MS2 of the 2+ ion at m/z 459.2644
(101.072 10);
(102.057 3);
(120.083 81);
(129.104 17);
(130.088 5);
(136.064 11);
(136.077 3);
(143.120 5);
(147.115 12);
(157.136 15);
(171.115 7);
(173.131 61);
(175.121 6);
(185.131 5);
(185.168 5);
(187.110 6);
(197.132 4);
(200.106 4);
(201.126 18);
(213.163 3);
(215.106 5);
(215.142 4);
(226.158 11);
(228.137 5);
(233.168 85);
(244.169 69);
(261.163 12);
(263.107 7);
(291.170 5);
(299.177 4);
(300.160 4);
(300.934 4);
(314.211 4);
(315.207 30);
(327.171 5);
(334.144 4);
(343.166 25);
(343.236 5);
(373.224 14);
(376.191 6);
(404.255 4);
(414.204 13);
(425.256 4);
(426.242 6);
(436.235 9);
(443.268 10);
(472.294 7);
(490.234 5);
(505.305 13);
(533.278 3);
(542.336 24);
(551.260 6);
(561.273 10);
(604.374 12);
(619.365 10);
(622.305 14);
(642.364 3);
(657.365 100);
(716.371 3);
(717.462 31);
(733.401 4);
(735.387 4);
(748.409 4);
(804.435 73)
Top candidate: IFDVQAPK 99%
Elemental formula: C43H68N10O12 | Calculated mass: 916.5018 Da | Precursor mass error: +13.5 ppm | Explained intensity: 65% | Cleavages seen: 7 of 7 | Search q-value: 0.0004 | Measured neutral mass: 916.514 Da | Order not shown by the fragments: none
Fragment assignments: y6 (657.365), a2 (233.168), imm(F) (120.083), y7 (804.435), y2 (244.169), y3 (315.207), int. DVQ (343.166), y5 (542.336), y1-H2O (129.104), int. DVQA (414.204), b2 (261.163), y1 (147.115), y2-H2O (226.158), y4 (443.268), imm(Q) (101.072), int. FD (263.107), int. DV-CO (187.110), b3 (376.191), y4-NH3 (426.242), int. FDVQ (490.234), int. VQ (228.137), y1-NH3 (130.088), int. DV (215.106), int. QA (200.106), int. VQA (299.177), y4-H2O (425.256)
Likely co-fragmented peptide: LGEFVPTR [z=2] - b2 (171.115), y1 (175.121), b3 (300.160), y3 (373.224), y4 (472.294), y5 (619.365), y6 (748.409)

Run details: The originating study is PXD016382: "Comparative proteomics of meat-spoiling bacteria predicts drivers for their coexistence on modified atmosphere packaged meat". Recorded for this sample: material: bacterial cells; medium: meat simulation medium; time: exponential growth phase. The enzyme used for digestion was trypsin. Fragmentation by HCD; spectra measured on Q Exactive HF-X.